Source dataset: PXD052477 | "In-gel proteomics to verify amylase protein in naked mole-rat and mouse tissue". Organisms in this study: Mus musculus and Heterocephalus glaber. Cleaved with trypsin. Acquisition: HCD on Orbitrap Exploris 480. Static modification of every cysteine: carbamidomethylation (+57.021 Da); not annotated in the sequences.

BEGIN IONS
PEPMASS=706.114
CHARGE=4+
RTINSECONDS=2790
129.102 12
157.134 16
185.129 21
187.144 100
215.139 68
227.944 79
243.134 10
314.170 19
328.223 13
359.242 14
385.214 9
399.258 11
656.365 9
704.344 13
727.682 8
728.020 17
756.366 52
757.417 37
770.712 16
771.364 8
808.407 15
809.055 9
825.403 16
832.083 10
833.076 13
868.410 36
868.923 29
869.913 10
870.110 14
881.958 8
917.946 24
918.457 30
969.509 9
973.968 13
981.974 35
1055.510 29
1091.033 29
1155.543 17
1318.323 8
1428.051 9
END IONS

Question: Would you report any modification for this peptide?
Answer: Yes, it has deamidation on Q16.

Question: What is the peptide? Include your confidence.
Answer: TLLALEAFQVSHPCRQ[Deamidated]PDTPAELRA - 95%

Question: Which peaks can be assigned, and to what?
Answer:
internal-LA-CO 157.13
internal-LA 185.13
a2 187.14
b2 215.14
internal-LE 243.13
internal-ALE 314.17
b3 328.22
y3 359.24
b4 399.26
y6 656.37
y19+++ 727.68
y19+++ iso1 728.02
y13++ 756.37
y7 757.42
y20+++ 770.71
y21+++ 808.41
y22+++ 832.08
y15++ 868.41
y16++ 917.95
b16-NH3++ 918.46
y9 969.51
y17++ 981.97
y18++ 1055.51
y19++ 1091.03
y20++ 1155.54

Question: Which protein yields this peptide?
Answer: Maleylacetoacetate isomerase (GSTZ1, A0A0N8ESN9, Heterocephalus glaber), residues 244 to 268; it is shared, with other genes numbering 1.